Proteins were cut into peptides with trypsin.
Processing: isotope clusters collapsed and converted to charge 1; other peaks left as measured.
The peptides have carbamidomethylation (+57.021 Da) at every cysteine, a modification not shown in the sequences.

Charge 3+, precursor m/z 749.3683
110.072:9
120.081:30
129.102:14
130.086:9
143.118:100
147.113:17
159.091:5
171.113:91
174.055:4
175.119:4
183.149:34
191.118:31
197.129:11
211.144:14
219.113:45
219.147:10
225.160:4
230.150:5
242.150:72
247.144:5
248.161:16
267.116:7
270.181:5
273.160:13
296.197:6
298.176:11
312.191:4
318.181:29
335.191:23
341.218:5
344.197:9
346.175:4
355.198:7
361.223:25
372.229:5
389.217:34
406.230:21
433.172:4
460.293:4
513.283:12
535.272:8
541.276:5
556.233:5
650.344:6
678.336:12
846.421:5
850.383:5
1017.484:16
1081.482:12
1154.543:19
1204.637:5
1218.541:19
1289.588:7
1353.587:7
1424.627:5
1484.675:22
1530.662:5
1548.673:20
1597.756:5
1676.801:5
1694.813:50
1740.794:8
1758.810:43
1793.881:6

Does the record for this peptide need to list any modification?
Reportable modification: yes; oxidation on M15.

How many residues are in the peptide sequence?
It has 21 residues.

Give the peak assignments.
143.118,a2
171.113,b2
242.150,b3
1694.813,b16-NH3
219.113,int. AF
1758.810,y16
183.149,int. PI-CO
389.217,b4
191.118,int. AF-CO
120.081,imm(F)
318.181,int. VAF
361.223,a4
335.191,y3
1484.675,y14-CH4SO
406.230,y4
1548.673,y14
1218.541,y11
1154.543,y11-CH4SO
147.113,y1
248.161,y2
1017.484,y10-CH4SO
129.102,y1-H2O
211.144,int. PI
678.336,int. PISGWH
1081.482,y10
197.129,int. VP
298.176,int. PIS
219.147,int. FV-CO
110.072,imm(H)
344.197,int. FVP
130.086,y1-NH3
1740.794,y16-H2O
535.272,y5
355.198,int. PISG
1793.881,y17-CH4SO
541.276,int. PISGW
1530.662,y14-H2O
159.091,imm(W)
247.144,int. FV
1204.637,b12-H2O
1597.756,y15-CH4SO
230.150,y2-H2O

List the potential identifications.
AVAFVPISGWHGDNM(ox)LEASTK - confident

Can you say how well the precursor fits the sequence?
From the calculated m/z, 749.3685, an error of -0.3 ppm follows.

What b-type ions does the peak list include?
b2, b3 and b4.